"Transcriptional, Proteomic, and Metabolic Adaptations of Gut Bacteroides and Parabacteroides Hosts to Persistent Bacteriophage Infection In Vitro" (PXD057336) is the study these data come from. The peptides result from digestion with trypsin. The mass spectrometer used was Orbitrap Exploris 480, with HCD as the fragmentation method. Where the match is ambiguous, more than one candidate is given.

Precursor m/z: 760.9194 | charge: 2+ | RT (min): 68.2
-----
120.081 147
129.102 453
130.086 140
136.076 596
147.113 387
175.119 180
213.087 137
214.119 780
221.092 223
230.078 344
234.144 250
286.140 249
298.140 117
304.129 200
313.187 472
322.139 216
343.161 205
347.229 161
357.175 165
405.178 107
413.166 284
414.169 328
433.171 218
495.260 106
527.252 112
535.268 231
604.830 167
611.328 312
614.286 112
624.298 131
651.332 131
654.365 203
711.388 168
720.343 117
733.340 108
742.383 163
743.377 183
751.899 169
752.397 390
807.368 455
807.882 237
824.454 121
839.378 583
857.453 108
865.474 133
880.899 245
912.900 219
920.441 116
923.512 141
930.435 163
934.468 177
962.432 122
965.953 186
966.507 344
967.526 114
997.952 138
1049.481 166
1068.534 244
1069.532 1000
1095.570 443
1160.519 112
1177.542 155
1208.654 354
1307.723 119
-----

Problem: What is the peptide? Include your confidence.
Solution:
- VNVLETLKEYNAK: high, 99%

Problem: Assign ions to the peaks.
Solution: 129.102 is y1-H2O, 130.086 is y1-NH3, 136.076 is imm. Y, 147.113 is y1, 214.119 is b2, 313.187 is b3, 495.260 is y4, 604.830 is y10++, 624.298 is y5, 654.365 is y11++, 711.388 is y12++, 752.397 is y6, 865.474 is y7, 1095.570 is y9, 1208.654 is y10, 1307.723 is y11

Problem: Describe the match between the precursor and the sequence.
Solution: The calculated m/z equals 760.9196; accordingly, the error equals -0.2 ppm.

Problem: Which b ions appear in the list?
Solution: b2 and b3.

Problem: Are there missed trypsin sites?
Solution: 1 in total, after K8.

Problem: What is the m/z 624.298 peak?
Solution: At m/z 624.298: y5, corresponding to the last 5 residues (EYNAK), charge 1+.